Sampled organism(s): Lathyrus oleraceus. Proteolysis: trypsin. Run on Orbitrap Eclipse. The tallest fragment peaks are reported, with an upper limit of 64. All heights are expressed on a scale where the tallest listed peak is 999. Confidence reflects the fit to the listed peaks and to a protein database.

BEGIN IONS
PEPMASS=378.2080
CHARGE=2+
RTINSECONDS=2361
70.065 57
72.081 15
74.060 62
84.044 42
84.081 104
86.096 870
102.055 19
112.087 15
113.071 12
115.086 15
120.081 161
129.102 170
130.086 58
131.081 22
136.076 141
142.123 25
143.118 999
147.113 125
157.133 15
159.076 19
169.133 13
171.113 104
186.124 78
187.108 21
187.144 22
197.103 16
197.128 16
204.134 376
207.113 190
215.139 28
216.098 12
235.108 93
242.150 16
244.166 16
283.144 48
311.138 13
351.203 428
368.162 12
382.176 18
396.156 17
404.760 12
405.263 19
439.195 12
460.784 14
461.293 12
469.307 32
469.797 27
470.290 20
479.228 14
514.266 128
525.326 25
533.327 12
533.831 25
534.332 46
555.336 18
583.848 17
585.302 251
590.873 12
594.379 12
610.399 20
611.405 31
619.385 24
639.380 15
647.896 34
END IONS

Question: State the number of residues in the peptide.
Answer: Number of residues: 7.

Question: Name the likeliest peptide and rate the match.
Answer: GLAYFGK (very strong, 98%)

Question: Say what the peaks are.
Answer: 84.08 imm K-NH3; 86.10 imm L/I; 120.08 imm F; 129.10 y1-H2O; 130.09 y1-NH3; 136.08 imm Y; 143.12 a2; 147.11 y1; 171.11 b2; 186.12 y2-H2O; 187.11 y2-NH3; 204.13 y2; 207.11 internal-AY-CO; 235.11 internal-AY; 242.15 b3; 283.14 internal-YF-CO; 311.14 internal-YF; 351.20 y3; 368.16 internal-YFG; 382.18 internal-AYF; 439.20 internal-AYFG; 514.27 y4; 585.30 y5

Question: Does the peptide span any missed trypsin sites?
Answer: Missed cleavages: none.

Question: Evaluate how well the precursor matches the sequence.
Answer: From the calculated m/z, 378.2080, an error of +0.1 ppm follows.

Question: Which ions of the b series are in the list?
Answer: b2 and b3.